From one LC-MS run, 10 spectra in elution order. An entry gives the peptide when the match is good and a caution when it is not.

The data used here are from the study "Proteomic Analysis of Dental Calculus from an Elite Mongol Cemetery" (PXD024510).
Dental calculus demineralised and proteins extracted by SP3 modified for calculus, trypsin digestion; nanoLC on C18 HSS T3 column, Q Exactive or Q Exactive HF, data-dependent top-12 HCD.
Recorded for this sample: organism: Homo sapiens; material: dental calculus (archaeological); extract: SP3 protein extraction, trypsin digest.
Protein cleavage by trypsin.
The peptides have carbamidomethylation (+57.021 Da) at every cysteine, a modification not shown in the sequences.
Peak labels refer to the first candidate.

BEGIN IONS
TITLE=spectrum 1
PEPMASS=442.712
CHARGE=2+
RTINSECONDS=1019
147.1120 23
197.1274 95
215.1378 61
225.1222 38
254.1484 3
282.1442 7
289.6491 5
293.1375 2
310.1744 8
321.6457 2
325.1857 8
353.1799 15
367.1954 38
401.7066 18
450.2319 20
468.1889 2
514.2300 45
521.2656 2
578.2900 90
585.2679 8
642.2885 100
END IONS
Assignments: 147.1120 (y1), 215.1378 (a2), 225.1222 (b2-H2O), 282.1442 (b3-H2O), 289.6491 (y6-CH4SO(2+)), 293.1375 (y5(2+)), 310.1744 (y2), 321.6457 (y6(2+)), 353.1799 (b4-H2O), 367.1954 (y3), 450.2319 (y4-CH4SO), 514.2300 (y4), 521.2656 (y5-CH4SO), 578.2900 (y6-CH4SO), 585.2679 (y5), 642.2885 (y6)
Match: ELGAM[+15.9949]GYK, 0.98
Molecular formula: C38H61N9O13S
Monoisotopic mass: 883.4110 Da
Intensity explained: 79%

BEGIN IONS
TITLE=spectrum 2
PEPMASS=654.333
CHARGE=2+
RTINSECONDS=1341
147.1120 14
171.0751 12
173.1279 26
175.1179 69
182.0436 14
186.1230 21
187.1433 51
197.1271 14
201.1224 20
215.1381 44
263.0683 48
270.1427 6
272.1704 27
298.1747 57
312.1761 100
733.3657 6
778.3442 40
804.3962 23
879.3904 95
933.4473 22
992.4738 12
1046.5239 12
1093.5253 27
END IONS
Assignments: 175.1179 (y1), 187.1433 (a2), 197.1271 (b2-H2O), 215.1381 (b2), 298.1747 (b3-H2O), 312.1761 (y2), 778.3442 (y6), 879.3904 (y7), 992.4738 (y8), 1093.5253 (y9)
Match: ITTLTSTYDHR, 0.98
Molecular formula: C56H90N16O20
Monoisotopic mass: 1306.6517 Da
Intensity explained: 67%

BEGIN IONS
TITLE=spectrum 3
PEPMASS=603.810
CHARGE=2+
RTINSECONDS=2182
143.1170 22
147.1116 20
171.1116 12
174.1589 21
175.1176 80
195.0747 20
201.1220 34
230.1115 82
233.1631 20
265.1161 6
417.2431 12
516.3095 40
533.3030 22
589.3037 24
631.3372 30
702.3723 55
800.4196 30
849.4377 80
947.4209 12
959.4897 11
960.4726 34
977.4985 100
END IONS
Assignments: 175.1176 (y1), 230.1115 (b2), 417.2431 (y3), 516.3095 (y4), 631.3372 (y5), 702.3723 (y6), 849.4377 (y7), 959.4897 (y8-H2O), 960.4726 (y8-NH3), 977.4985 (y8)
Match: TQQFADVIER, 0.99
Molecular formula: C52H83N15O18
Monoisotopic mass: 1205.6041 Da
Intensity explained: 68%

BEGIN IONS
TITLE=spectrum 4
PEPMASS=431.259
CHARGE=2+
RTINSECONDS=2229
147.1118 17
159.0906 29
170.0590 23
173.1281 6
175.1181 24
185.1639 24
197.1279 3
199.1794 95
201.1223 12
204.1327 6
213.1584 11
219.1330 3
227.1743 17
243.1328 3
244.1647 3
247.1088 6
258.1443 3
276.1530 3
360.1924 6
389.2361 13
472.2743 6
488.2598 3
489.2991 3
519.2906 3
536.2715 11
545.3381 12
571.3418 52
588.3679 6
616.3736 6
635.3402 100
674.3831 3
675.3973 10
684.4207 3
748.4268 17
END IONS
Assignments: 147.1118 (y1), 185.1639 (int. IV-CO), 199.1794 (a2), 213.1584 (int. IV), 227.1743 (b2), 243.1328 (int. LE), 247.1088 (int. VM[+15.9949]), 258.1443 (y2-H2O), 276.1530 (y2), 360.1924 (int. IVM[+15.9949]), 389.2361 (y3), 472.2743 (y4-CH4SO), 536.2715 (y4), 571.3418 (y5-CH4SO), 635.3402 (y5), 684.4207 (y6-CH4SO), 748.4268 (y6)
Match: LIVM[+15.9949]LEK, 0.98
Molecular formula: C39H72N8O11S
Monoisotopic mass: 860.5041 Da
Intensity explained: 72%

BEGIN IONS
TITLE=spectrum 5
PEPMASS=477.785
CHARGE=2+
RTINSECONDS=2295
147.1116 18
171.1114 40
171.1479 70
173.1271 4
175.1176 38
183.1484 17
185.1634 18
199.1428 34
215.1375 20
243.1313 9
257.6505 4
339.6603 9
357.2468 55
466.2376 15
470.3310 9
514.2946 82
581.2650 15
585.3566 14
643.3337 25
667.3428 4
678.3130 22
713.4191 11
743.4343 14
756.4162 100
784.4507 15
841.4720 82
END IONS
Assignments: 147.1116 (y1), 171.1114 (b2), 357.2468 (y3), 470.3310 (y4), 585.3566 (y5), 713.4191 (y6), 784.4507 (y7), 841.4720 (y8)
Match: LGAQDLPIK, 0.99
Molecular formula: C43H75N11O13
Monoisotopic mass: 953.5546 Da
Intensity explained: 33%

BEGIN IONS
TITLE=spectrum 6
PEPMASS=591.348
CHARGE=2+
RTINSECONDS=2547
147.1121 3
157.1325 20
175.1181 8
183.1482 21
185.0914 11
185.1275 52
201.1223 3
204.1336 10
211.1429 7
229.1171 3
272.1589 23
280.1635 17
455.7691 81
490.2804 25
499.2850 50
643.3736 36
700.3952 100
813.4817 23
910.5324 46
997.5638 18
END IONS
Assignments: 147.1121 (y1), 157.1325 (a2), 183.1482 (int. PL-CO), 185.0914 (int. SP), 185.1275 (b2), 204.1336 (y2), 211.1429 (int. PL), 272.1589 (b3), 455.7691 (y10(2+)), 490.2804 (y11-H2O(2+)), 499.2850 (y11(2+)), 643.3736 (y7), 700.3952 (y8), 813.4817 (y9), 910.5324 (y10), 997.5638 (y11)
Match: LASPLGPGTLAGK, 0.99
Molecular formula: C53H92N14O16
Monoisotopic mass: 1180.6816 Da
Intensity explained: 94%

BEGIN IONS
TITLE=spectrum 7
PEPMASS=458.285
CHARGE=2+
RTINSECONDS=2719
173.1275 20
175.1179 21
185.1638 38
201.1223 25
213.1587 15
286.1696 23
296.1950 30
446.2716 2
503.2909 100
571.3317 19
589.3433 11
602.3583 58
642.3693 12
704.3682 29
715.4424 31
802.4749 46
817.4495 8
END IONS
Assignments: 173.1275 (a2), 175.1179 (y1), 185.1638 (int. LV-CO), 201.1223 (b2), 213.1587 (int. LV), 296.1950 (b3-H2O), 446.2716 (y4), 503.2909 (y5), 602.3583 (y6), 715.4424 (y7), 802.4749 (y8)
Match: ISLVGLSAR, 0.98
Molecular formula: C40H74N12O12
Monoisotopic mass: 914.5549 Da
Intensity explained: 79%

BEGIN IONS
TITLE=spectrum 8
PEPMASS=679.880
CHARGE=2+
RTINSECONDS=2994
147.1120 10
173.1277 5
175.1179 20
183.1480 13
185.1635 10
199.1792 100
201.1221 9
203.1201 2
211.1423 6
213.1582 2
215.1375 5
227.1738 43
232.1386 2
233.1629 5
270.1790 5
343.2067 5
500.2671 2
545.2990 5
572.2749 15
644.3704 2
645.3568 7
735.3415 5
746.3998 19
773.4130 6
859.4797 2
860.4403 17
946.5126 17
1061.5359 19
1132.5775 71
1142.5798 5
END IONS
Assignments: 147.1120 (y1), 173.1277 (int. SI-CO), 199.1792 (a2), 201.1221 (int. SI), 215.1375 (int. IT), 227.1738 (b2), 500.2671 (b5), 645.3568 (y5), 746.3998 (y6), 859.4797 (y7), 946.5126 (y8), 1061.5359 (y9), 1132.5775 (y10)
Match: LIADSITQQLEK, 0.99
Molecular formula: C59H103N15O21
Monoisotopic mass: 1357.7453 Da
Intensity explained: 71%

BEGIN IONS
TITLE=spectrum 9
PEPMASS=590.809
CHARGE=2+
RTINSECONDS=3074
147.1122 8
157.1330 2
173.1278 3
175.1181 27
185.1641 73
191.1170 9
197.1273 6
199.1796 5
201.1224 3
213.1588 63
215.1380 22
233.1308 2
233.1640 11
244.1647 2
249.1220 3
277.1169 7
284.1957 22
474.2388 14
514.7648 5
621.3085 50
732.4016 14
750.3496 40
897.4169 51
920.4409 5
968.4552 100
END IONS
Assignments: 175.1181 (y1), 185.1641 (a2), 213.1588 (b2), 249.1220 (int. FE-CO), 277.1169 (int. FE), 284.1957 (b3), 474.2388 (y4), 621.3085 (y5), 750.3496 (y6), 897.4169 (y7), 968.4552 (y8)
Match: VLAFEFANNR, 0.98
Molecular formula: C54H81N15O15
Monoisotopic mass: 1179.6037 Da
Intensity explained: 82%

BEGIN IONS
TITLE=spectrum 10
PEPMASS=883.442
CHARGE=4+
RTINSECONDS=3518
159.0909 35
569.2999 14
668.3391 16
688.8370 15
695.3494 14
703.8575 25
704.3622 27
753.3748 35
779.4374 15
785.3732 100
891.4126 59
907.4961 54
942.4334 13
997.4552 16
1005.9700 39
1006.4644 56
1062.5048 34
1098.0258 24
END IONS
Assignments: -
Match: none found